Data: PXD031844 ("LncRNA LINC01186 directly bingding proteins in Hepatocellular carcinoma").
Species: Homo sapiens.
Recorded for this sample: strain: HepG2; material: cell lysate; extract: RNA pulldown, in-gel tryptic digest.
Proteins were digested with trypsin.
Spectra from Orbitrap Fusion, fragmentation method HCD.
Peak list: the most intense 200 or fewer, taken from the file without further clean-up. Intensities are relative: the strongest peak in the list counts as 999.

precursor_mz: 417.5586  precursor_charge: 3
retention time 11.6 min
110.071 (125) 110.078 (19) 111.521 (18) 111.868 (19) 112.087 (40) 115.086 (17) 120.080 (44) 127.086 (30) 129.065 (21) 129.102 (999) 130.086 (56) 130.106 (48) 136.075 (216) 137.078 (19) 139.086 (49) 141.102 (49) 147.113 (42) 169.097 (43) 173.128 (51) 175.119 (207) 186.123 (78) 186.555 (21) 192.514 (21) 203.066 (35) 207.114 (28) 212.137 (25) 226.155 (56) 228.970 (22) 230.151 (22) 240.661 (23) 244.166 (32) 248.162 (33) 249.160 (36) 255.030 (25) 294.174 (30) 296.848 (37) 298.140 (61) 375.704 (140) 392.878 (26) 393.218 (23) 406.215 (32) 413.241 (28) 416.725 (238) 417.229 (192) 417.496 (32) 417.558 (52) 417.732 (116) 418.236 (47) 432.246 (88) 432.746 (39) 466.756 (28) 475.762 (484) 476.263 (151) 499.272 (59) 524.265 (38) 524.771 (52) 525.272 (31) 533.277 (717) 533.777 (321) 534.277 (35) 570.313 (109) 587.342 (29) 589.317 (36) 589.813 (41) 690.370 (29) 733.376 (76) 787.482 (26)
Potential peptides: {"GKDSLYAQGRR": "99%"}
PTMs: none
Share of listed intensity explained: 50%
Cleavages seen: 6 of 10
Measured neutral mass: 1249.654 Da
Residues whose order the peaks leave open: G1-K2, A7-R10
Labelled peaks:
imm R-17	112.087
imm Y	136.075
imm Y isotope	137.078
b2-17	169.097
y1	175.119
b2	186.123
int DS	203.066
y5^2+	294.174
y6^2+	375.704
precursor^3+	417.558
y7^2+	432.246
y7^2+ isotope	432.746
y8-18^2+	466.756
y8^2+	475.762
y8^2+ isotope	476.263
y4-17	499.272
y9-18^2+	524.265
y9^2+	533.277
y9^2+ isotope	533.777
y9^2+ 2nd isotope	534.277
y5-17	570.313
y5	587.342
y6-17	733.376